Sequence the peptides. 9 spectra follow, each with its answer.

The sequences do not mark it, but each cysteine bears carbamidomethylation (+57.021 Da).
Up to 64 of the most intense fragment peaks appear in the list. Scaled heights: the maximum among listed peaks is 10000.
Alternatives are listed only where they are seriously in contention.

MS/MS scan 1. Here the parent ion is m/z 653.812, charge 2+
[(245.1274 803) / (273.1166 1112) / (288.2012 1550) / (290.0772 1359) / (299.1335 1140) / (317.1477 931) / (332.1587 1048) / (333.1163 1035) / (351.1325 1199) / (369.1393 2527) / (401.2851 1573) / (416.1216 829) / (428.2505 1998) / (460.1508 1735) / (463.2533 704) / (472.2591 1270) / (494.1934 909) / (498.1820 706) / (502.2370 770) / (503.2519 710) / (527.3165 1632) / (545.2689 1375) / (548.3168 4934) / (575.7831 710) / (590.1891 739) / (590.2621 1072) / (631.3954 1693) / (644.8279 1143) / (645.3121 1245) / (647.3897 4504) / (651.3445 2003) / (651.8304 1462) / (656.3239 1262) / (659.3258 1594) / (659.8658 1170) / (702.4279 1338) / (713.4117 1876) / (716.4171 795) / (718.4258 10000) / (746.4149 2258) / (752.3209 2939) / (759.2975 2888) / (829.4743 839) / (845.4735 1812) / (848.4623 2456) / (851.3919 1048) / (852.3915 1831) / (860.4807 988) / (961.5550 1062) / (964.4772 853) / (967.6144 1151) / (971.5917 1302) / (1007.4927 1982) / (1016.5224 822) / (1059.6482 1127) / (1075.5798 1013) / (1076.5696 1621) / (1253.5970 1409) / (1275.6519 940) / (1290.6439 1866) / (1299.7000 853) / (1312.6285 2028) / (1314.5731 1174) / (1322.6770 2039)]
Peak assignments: 288.20 y2, 401.29 y3, 548.32 y4, 647.39 y5, 718.43 y6, 1007.49 y8, 460.15 b4, 759.30 b7
Candidate: [Gln->pyro-Glu]-QSTCEAVM[Oxidation]ILR - 99%
Calculated monoisotopic mass: 1305.6057 Da; Intensity explained: 28%; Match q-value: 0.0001

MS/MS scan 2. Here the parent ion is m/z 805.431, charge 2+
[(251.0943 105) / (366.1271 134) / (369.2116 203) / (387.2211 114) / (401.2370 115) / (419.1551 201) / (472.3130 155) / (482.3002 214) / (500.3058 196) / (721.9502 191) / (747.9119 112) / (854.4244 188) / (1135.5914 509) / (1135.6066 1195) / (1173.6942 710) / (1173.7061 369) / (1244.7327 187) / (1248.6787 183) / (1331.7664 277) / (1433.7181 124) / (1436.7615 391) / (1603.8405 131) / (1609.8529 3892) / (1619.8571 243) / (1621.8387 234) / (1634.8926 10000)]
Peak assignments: 1173.69 y11, 1244.73 y12, 1331.77 y13, 747.91 y14++, 366.13 b3, 419.16 b4-H2O, 1609.85 precursor
Candidate: DYSAPVNFISAGLKK - 90%
Calculated monoisotopic mass: 1608.8512 Da; Intensity explained: 27%; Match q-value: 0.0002; From protein: Tuftelin-interacting protein 11 (Tfip11, Q9ERA6); Position in protein: 74-88

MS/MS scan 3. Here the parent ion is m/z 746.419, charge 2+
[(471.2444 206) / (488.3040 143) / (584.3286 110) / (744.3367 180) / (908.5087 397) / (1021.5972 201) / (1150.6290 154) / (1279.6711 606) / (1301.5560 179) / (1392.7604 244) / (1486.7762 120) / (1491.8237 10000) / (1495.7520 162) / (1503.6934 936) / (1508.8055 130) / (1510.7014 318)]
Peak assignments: 488.30 y4, 908.51 y7, 1021.60 y8, 1150.63 y9, 1279.67 y10, 1392.76 y11, 471.24 b4, 584.33 b5, 1491.82 precursor
Candidate: VIEEIYEKEIVK - 90%
Calculated monoisotopic mass: 1490.8232 Da; Intensity explained: 86%; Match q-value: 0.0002; From protein: RNA helicase aquarius (Aqr, Q8CFQ3); Position in protein: 45-56

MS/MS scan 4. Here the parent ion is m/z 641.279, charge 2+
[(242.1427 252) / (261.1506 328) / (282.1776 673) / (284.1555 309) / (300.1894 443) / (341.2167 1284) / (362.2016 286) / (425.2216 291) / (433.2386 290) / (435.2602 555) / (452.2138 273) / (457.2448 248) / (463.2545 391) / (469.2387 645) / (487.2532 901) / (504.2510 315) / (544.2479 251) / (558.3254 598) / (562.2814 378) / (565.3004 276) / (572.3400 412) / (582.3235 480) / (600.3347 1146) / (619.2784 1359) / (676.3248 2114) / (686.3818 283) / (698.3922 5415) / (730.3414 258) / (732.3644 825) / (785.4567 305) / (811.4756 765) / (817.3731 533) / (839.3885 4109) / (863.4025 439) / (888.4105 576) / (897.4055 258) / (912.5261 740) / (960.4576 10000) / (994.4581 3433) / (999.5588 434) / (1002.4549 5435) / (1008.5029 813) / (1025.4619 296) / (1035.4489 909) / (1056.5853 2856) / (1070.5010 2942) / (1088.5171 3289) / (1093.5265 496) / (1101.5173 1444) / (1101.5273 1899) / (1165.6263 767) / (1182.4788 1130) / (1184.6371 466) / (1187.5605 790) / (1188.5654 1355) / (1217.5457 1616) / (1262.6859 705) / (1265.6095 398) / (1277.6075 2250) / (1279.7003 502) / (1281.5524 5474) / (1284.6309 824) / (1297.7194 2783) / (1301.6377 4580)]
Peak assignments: 457.24 y3, 730.34 y6, 817.37 y7, 888.41 y8, 1035.45 y9, 1182.48 y10, 1281.55 precursor
Candidate: VM[Oxidation]M[Oxidation]ASASDYFK - 90%
Calculated monoisotopic mass: 1280.5417 Da; Intensity explained: 11%; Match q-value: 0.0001; From protein: Kelch-like protein 13 (Klhl13, Q80TF4); Position in protein: 109-119

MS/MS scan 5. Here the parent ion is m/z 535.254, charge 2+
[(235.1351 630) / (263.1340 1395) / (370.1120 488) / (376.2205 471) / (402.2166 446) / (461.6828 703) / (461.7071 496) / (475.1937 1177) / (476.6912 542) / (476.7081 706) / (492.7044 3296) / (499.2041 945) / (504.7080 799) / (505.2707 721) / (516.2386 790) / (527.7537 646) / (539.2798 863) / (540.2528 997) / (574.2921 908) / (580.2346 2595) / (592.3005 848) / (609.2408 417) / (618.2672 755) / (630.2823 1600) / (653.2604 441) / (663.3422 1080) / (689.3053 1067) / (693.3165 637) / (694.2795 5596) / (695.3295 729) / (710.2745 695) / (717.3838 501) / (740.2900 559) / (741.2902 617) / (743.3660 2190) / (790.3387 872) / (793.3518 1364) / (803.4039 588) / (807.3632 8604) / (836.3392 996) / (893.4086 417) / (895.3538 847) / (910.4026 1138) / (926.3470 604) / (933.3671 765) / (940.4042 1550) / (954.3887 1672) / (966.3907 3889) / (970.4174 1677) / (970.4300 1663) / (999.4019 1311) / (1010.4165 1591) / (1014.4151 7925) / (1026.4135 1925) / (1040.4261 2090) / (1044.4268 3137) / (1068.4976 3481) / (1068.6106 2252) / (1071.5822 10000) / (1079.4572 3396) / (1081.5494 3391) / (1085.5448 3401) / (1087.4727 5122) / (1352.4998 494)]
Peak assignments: 580.23 y6, 694.28 y7, 807.36 y8, 970.43 y9, 263.13 b2, 376.22 b3, 516.24 y6-CH4SO, 630.28 y7-CH4SO, 743.37 y8-CH4SO, 790.34 y8-NH3, 476.71 y9-H2O++
Candidate: VYLNGDGM[Oxidation]GK - 90%
Calculated monoisotopic mass: 1068.4910 Da; Intensity explained: 23%; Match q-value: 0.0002; From protein: TNF receptor-associated factor 3 (Traf3, Q60803); Position in protein: 457-466

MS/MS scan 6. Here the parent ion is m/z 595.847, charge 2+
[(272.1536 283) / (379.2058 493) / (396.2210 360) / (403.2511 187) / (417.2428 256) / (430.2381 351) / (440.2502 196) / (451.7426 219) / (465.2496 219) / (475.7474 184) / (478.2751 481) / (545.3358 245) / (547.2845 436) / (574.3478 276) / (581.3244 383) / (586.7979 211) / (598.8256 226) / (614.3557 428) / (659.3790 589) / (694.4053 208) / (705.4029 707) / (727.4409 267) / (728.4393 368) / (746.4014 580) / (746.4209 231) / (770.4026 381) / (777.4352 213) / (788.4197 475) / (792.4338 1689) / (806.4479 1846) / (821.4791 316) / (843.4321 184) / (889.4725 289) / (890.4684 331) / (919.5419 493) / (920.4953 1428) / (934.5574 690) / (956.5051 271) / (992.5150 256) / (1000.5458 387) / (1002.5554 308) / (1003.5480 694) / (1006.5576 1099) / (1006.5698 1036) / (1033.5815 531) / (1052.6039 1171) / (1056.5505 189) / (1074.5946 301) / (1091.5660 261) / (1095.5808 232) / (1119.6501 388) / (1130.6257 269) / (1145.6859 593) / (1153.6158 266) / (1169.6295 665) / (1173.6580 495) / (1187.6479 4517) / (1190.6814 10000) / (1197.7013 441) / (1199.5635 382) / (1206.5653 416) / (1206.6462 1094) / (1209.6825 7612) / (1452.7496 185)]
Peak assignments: 545.34 y4, 659.38 y5, 806.45 y6, 919.54 y7, 1006.57 y8, 1119.65 y9, 1190.68 precursor
Candidate: ALSIFNELRK - 90%
Calculated monoisotopic mass: 1189.6819 Da; Intensity explained: 29%; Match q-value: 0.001; From protein: Cell division cycle protein 23 homolog (Cdc23, Q8BGZ4); Position in protein: 282-291

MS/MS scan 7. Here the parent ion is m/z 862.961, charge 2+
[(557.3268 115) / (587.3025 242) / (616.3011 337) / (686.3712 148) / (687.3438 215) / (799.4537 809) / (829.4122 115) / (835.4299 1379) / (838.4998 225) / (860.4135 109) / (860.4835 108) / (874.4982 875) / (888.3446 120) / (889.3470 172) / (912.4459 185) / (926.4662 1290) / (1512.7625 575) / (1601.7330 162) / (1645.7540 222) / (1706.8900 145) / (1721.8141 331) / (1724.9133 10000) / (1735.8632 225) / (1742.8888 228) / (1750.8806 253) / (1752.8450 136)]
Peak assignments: 616.30 y6, 687.34 y7, 829.41 y9, 926.47 y10, 1512.76 y15, 557.33 b5, 686.37 b6, 799.45 b7, 1724.91 precursor
Candidate: VIKTDELPAAAPADSAR - 90%
Calculated monoisotopic mass: 1723.9105 Da; Intensity explained: 73%; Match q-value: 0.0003; From protein: Clustered mitochondria protein homolog (Cluh, A0A0R4J140); Position in protein: 2-18

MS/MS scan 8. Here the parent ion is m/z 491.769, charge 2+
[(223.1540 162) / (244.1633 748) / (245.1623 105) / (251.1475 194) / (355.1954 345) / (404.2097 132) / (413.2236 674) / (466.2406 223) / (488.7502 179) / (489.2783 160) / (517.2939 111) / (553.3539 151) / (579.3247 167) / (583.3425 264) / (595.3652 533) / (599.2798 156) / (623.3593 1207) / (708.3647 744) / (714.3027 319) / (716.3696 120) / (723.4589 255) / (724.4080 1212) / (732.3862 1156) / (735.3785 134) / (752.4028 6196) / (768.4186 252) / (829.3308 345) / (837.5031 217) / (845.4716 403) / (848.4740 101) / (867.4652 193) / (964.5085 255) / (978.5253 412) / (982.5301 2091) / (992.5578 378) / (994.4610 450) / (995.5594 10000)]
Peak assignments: 404.21 y3, 517.29 y4, 732.39 y6, 845.47 y7, 251.15 b2, 466.24 b4, 579.32 b5, 708.36 b6, 223.15 a2, 982.53 precursor
Candidate: HISQLEQK - 90%
Calculated monoisotopic mass: 981.5243 Da; Intensity explained: 18%; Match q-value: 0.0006; From protein: Centrosomal protein of 85 kDa (Cep85, Q8BMK0); Position in protein: 349-356

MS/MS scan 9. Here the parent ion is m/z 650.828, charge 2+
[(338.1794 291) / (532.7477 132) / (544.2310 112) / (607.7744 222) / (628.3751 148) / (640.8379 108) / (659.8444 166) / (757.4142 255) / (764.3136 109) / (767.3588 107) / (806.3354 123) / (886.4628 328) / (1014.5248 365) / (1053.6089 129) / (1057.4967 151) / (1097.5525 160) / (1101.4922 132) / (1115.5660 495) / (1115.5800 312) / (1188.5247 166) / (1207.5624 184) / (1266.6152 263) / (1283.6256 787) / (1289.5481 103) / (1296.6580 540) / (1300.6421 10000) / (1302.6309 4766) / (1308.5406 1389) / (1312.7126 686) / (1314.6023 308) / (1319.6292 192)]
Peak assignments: 628.38 y5, 757.41 y6, 886.46 y7, 1014.52 y8, 1115.57 y9, 544.23 b5, 1057.50 b9, 1097.55 y9-H2O, 1300.64 precursor
Candidate: GQTQEEEVRPK - 90%
Calculated monoisotopic mass: 1299.6419 Da; Intensity explained: 52%; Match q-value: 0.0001; From protein: Protein CASC3 (Casc3, Q8K3W3); Position in protein: 192-202

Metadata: Species: Mus musculus. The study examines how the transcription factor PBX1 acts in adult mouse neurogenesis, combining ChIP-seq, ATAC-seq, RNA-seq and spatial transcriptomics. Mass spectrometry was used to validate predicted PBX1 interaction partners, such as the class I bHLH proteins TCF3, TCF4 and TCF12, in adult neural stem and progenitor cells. The digest was prepared with trypsin. The instrument used was timsTOF Pro 2. Fragment m/z values are singly charged equivalents where a charge could be assigned, and as recorded otherwise.